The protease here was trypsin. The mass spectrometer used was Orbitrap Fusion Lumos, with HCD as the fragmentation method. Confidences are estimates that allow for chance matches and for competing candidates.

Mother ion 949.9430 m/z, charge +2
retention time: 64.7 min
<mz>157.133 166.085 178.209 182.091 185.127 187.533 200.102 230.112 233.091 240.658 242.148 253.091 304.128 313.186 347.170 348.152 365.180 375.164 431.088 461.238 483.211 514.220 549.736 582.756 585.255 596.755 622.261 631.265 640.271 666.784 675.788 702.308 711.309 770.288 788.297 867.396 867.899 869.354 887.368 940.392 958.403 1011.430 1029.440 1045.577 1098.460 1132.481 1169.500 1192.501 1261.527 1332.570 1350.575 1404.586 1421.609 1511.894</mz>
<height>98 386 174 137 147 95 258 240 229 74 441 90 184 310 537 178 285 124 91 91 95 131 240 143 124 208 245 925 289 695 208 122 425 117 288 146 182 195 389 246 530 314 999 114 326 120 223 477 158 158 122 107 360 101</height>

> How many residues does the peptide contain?
It contains 18 residues.

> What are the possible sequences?
EFMGAHDVAAYSAALQAF, probability 0.99

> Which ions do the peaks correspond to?
166.085 y1 +F, 365.180 y3 +QA, 788.297 b7, 887.368 b8 +V, 958.403 b9 +A, 1029.440 b10 +A, 1192.501 b11 +Y, 596.755 b11^2, 640.271 b12^2 +S, 1350.575 b13 +A, 675.788 b13^2, 1421.609 b14 +A, 711.309 b14^2, 867.396 b17^2 +LQA, 347.170 y3-18, 348.152 y3-17, 461.238 y4-17, 770.288 b7-18, 869.354 b8-18, 940.392 b9-18, 1011.430 b10-18, 1261.527 b12-18, 631.265 b12-18^2, 1332.570 b13-18, 666.784 b13-18^2, 702.308 b14-18^2, 157.133 int AL-28, 185.127 int AL, 200.102 int QA, 230.112 int SAA, 242.148 int LQ, 253.091 int HD, 313.186 int ALQ, 867.899 b17^2 isotope

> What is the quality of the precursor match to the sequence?
Calculated m/z: 949.9407; error: +2.4 ppm.

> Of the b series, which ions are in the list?
b7, b8, b9, b10, b11, b12, b13, b14 and b17.

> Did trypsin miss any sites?
No, none.